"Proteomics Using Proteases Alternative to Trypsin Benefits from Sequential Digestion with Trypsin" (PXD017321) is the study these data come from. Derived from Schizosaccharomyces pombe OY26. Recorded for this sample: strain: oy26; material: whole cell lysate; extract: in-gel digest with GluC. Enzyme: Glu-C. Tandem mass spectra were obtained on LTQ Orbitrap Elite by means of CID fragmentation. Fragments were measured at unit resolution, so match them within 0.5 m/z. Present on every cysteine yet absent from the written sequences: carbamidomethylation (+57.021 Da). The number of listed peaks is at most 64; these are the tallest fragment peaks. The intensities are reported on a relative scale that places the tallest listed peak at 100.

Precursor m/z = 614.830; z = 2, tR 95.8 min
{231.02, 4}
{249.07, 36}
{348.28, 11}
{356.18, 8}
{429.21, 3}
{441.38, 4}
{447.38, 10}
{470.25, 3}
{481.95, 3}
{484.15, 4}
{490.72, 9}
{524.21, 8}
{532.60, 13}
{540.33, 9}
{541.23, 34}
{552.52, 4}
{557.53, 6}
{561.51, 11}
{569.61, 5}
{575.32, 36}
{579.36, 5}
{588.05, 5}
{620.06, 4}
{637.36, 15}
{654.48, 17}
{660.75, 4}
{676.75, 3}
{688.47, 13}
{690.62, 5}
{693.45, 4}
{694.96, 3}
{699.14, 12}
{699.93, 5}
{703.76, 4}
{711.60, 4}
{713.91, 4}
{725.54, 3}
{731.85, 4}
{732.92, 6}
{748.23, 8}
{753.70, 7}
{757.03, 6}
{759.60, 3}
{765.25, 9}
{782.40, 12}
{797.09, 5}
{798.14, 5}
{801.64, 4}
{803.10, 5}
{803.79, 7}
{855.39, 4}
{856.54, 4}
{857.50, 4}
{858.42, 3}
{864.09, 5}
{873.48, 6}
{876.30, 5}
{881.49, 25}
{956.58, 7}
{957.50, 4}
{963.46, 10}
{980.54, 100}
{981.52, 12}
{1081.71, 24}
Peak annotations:
249.07	y2
348.28	y3
447.38	y4
575.32	y5
688.47	y6
873.48	y8
356.18	b4
470.25	b5
541.23	b6
654.48	b7
782.40	b8
881.49	b9
980.54	b10
1081.71	b11
231.02	y2-H2O
429.21	y4-H2O
855.39	y8-H2O
524.21	b6-NH3
637.36	b7-NH3
963.46	b10-NH3
981.52	b10 M+1
Rank 1: NAGLNAIQVVTE (0.99)
Chemical formula: C52H89N15O19 | Bond coverage: 8 of 11 | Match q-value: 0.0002 | Taxon: Schizosaccharomyces pombe | Neutral mass: 1227.645 Da